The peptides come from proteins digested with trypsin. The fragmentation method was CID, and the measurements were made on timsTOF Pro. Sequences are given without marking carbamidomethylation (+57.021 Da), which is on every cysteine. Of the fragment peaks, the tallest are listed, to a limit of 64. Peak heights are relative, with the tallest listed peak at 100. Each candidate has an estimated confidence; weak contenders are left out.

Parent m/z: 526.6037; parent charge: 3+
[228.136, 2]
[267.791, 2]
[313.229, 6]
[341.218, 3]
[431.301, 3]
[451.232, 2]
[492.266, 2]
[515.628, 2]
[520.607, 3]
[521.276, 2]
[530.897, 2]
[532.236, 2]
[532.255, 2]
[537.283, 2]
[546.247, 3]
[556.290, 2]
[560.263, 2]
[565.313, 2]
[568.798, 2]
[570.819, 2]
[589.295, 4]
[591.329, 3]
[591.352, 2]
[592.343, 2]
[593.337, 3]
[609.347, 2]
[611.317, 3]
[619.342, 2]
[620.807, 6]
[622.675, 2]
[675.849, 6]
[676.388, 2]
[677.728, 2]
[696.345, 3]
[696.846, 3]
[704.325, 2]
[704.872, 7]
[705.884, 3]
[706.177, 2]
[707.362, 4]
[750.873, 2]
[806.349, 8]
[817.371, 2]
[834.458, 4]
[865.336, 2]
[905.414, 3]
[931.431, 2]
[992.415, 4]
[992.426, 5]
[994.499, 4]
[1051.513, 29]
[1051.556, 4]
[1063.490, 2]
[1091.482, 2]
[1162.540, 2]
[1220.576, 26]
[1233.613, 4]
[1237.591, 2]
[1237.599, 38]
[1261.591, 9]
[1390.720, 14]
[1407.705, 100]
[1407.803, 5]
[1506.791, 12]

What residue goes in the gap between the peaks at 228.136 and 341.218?
The spacing comes out at 113.082. That corresponds to leucine or isoleucine (L/I), residue mass 113.084.

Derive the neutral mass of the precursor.
1576.789 Da, i.e. (m/z − 1.00728) × 3.

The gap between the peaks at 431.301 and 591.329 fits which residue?
gap=160.028; residue=cysteine (C) with carbamidomethylation; residue mass=160.031

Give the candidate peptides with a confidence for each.
AVGIWGCKDCGKVK
ID confidence: firm

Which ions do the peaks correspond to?
b3 at 228.14, b4 at 341.22, y4 at 431.30, parent-H2O^3 at 520.61, WGCK internal at 532.24, y5 at 591.33, y11^2 at 675.85, y7 at 834.46, y8 at 994.50, y9 at 1051.51, y10-NH3 at 1220.58, y10 at 1237.59, y12 at 1407.71, y13 at 1506.79

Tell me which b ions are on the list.
b3 and b4.